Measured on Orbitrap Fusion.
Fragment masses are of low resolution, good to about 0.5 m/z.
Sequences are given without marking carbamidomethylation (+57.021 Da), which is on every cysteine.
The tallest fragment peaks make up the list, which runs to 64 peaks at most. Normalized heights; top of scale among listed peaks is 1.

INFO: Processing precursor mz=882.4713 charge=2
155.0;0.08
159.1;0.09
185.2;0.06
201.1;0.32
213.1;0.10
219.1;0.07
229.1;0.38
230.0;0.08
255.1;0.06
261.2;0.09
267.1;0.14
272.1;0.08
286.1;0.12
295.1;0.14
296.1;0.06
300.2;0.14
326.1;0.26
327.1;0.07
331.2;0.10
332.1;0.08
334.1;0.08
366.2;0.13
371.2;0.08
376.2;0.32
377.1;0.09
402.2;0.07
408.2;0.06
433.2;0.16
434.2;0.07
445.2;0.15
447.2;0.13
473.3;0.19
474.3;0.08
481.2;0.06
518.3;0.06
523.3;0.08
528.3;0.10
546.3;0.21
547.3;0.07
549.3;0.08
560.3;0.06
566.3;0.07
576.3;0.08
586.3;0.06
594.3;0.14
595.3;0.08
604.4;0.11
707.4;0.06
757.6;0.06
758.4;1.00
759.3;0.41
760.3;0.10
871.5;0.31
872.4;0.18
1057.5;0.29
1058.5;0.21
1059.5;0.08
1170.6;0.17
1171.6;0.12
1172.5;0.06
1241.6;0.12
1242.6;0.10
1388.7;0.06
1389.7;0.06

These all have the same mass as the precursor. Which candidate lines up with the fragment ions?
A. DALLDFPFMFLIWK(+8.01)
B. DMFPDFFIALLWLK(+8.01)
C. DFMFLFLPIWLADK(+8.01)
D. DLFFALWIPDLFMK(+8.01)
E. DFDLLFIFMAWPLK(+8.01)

DLFFALWIPDLFMK(+8.01) (D). The b and y ion matches total 3 for A, 3 for B, 1 for C, 15 for D and 2 for E.

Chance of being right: 99%
Peak assignments:
  155.0 y1
  286.1 y2
  433.2 y3
  546.3 y4
  758.4 y6
  871.5 y7
  1057.5 y8
  1170.6 y9
  1241.6 y10
  1388.7 y11
  229.1 b2
  376.2 b3
  523.3 b4
  594.3 b5
  707.4 b6
  528.3 y4-H2O
  576.3 b5-H2O
  201.1 a2
  566.3 a5
  159.1 immonium W
  377.1 b3 iso1
  434.2 y3 iso1
  547.3 y4 iso1
  759.3 y6 iso1
  872.4 y7 iso1
  1058.5 y8 iso1
  1171.6 y9 iso1
  1242.6 y10 iso1
  1389.7 y11 iso1